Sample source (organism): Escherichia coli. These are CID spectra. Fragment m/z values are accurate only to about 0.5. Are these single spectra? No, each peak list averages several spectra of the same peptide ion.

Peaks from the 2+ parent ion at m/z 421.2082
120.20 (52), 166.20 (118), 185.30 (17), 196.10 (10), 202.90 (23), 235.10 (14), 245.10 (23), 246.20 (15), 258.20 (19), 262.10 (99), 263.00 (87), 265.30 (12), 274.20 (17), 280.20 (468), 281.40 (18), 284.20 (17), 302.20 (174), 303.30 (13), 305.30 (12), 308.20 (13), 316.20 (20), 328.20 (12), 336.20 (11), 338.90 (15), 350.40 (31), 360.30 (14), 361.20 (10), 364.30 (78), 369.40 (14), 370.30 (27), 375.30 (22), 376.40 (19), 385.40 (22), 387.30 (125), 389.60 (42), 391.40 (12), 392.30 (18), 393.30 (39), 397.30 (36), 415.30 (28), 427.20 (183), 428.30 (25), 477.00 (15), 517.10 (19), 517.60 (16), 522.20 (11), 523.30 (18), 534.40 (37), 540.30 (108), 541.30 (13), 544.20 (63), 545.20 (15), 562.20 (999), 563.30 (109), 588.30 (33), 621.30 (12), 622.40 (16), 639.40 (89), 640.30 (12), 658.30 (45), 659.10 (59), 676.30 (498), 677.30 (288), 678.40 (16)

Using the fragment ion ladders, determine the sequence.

The precursor is at m/z 421.2082, its charge is 2+, and its neutral mass is 840.402 Da.

The y ladder begins at 19.018 (water plus a proton) and is read from the C-terminus:
y1 166.20: +147.18 = F
y2 280.20: +114.00 = N
y3 427.20: +147.00 = F
y4 540.30: +113.10 = L/I
y5 639.40: +99.10 = V
End of the y ladder to MH+: 202.01 = a gap (could be A + M, or C + V, or D + S, or T + T, in either order)

Starting from a proton (1.007), the b series reads from the N-terminus:
b? 302.20: +301.19 = a gap (could be D + W, in either order)
b? 415.30: +113.10 = L/I
b? 562.20: +146.90 = F
b? 676.30: +114.10 = N
What is left from the last b ion to MH+ less water: 147.10 = F

Result: {202.01}VLFNF, incomplete where a mass is shown. Each L may be isoleucine.

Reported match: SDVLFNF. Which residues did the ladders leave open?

Gap 202.01 -> SD (202.059)
Total: 840.402 Da calculated, 840.402 Da from the precursor.

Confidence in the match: 0.99
Explained peaks: 120.20 immonium F; 166.20 y1+; 262.10 y2-H2O+; 280.20 y2+; 302.20 b3+; 387.30 a4+; 397.30 b4-H2O+; 415.30 b4+; 427.20 y3+; 428.30 y3+ 13C; 534.40 a5+; 540.30 y4+; 541.30 y4+ 13C; 562.20 b5+; 563.30 b5+ 13C; 639.40 y5+; 640.30 y5+ 13C; 658.30 b6-H2O+; 676.30 b6+; 677.30 b6+ 13C